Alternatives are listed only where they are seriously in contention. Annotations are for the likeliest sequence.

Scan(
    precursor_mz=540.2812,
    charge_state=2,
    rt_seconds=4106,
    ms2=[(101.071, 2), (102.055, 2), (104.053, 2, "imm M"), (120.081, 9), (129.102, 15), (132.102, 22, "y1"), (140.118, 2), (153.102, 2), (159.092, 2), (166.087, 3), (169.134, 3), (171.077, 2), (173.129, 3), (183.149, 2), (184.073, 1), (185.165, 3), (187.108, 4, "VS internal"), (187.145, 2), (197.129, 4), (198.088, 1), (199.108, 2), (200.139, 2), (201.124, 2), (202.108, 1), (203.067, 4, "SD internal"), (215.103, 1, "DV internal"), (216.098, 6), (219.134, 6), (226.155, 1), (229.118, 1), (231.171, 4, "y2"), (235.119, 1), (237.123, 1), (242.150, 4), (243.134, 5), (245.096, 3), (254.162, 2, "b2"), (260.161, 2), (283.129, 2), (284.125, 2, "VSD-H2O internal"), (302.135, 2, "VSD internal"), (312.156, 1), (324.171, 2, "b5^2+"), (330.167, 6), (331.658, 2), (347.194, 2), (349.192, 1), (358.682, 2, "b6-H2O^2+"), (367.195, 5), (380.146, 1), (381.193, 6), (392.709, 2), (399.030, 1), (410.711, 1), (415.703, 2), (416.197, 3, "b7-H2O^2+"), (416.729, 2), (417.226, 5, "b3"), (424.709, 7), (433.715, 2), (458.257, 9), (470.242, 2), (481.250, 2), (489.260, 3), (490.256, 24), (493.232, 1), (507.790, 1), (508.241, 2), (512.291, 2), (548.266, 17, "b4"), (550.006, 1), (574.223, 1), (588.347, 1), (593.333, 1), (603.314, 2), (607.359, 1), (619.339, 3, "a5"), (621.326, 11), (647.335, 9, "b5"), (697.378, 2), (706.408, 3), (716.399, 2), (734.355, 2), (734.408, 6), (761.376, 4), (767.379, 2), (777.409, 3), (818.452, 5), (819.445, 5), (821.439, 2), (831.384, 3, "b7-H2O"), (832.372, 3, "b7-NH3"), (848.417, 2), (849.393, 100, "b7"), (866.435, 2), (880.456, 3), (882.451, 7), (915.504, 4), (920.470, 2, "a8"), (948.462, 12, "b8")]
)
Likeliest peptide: RPYMVSDVL
Certainty: near certain
Molecular formula: C48H78N12O14S
Theoretical neutral mass: 1078.5481 Da
Matched intensity: 45%
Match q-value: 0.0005
Residues the ladder does not order: R1-P2, S6-D7

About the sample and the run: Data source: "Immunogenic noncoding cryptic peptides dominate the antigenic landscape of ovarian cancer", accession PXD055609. Organism of origin: Homo sapiens. Sample conditions: clinical group: metastatic ovarian cancer; extract: HLA class I immunopeptidome. Prep note: protease digestion skipped. Instrument used: Orbitrap Eclipse. Fragmentation used: HCD.